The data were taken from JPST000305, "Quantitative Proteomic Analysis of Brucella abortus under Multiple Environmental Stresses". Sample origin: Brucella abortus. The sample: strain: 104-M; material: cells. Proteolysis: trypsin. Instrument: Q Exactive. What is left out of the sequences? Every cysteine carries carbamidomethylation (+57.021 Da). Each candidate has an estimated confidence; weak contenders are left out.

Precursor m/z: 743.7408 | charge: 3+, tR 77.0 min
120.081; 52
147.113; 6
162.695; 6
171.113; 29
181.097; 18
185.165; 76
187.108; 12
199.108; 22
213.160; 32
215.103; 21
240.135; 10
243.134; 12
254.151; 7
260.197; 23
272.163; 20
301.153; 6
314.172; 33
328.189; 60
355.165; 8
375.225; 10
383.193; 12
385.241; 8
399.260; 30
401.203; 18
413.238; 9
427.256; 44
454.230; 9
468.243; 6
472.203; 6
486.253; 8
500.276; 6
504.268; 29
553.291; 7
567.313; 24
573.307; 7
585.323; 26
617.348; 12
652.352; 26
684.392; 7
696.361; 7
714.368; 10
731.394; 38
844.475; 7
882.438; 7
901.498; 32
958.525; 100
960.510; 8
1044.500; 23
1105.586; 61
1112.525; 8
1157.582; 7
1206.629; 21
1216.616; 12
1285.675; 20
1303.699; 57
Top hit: IVDVVSALEPTFGGINLEDIK
Confidence: confident, 99%
PTMs: none; Elemental formula: C101H165N23O33; Calculated mass: 2228.1940 Da; Cleavages seen: 16 of 20; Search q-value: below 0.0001; Source protein: MaeB, NADP-dependent malic enzyme (maeB, Q57DB2); Taxon: Brucella abortus; Observed mass: 2228.201 Da; Stretches of unproven order: I1-V2, V5-A7, L8-E9
Marked peaks:
immonium F 120.08
y1 147.11
internal GI 171.11
internal PT-H2O 181.10
a2 185.17
internal VS 187.11
internal PT 199.11
b2 213.16
internal VD 215.10
internal LE 243.13
internal SAL-H2O 254.15
y2 260.20
internal SAL 272.16
internal VDV 314.17
b3 328.19
y3 375.23
a4 399.26
internal DVVS 401.20
internal VDVV 413.24
b4 427.26
internal NLED 472.20
y4-H2O 486.25
y4 504.27
y10 2+ 553.29
internal PTFGGI 573.31
y5 617.35
y12 2+ 652.35
b7 684.39
y6-NH3 714.37
y6 731.39
y7 844.48
y8 901.50
y9 958.53
y10 1105.59
y11 1206.63
y12-H2O 1285.68
y12 1303.70